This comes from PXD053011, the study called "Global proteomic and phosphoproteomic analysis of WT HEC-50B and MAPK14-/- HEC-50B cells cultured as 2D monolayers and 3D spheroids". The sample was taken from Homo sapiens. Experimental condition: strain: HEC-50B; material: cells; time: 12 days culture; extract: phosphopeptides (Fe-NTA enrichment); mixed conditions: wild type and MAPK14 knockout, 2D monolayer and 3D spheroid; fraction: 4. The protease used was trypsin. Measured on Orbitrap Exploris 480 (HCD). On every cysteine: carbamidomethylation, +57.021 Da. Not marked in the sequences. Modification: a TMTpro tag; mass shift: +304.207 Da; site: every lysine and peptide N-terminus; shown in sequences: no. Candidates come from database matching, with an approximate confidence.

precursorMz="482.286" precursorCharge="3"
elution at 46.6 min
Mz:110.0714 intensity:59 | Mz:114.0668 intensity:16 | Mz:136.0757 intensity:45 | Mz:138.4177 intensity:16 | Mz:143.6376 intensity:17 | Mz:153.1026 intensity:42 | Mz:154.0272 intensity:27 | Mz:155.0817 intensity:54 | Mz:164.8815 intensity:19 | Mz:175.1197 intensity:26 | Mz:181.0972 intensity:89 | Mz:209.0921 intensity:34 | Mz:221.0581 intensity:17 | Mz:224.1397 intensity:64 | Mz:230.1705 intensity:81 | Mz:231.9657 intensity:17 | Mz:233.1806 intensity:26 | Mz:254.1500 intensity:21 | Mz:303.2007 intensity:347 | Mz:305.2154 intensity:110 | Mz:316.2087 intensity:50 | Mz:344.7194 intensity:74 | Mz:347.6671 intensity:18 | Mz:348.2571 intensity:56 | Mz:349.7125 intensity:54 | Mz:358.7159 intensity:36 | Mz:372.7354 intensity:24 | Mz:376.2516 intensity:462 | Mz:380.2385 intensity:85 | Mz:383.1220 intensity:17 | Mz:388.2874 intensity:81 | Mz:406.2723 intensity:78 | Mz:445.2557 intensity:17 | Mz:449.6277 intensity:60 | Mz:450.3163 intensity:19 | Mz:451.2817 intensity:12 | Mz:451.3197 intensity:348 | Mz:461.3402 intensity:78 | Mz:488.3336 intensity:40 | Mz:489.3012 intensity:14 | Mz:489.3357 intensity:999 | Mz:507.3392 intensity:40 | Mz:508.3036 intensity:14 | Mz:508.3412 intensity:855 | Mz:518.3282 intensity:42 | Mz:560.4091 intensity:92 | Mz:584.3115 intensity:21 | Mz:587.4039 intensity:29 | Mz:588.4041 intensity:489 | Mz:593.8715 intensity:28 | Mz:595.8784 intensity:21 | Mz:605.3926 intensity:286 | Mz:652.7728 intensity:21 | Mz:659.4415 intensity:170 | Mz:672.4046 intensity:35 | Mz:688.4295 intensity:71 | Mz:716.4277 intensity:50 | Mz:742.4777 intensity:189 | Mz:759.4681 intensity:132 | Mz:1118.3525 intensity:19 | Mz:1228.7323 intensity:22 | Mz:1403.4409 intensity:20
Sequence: ALVAT(ph)PGK
Conf.: firm
Elemental formula: C50[13C]14H112N11[15N]4O19P | Intensity explained: 78% | Bond coverage: 7 of 7 | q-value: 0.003 | Protein match: Nucleolin (NCL, P19338) | Location: 117-124 | Taxon: Homo sapiens | Observed mass: 1443.836 Da | Order taken from the database: none
Identified fragments:
155.0817,internal PG
303.2007,y3 2+
305.2154,whole tag
344.7194,y4-H3PO4 2+
348.2571,a1
376.2516,b1
380.2385,y5-H3PO4 2+
449.6277,prec-H3PO4 3+
451.3197,y1
461.3402,a2
489.3357,b2
508.3412,y2
560.4091,a3
588.4041,b3
605.3926,y3
659.4415,b4
688.4295,y4-H3PO4
742.4777,b5-H3PO4
759.4681,y5-H3PO4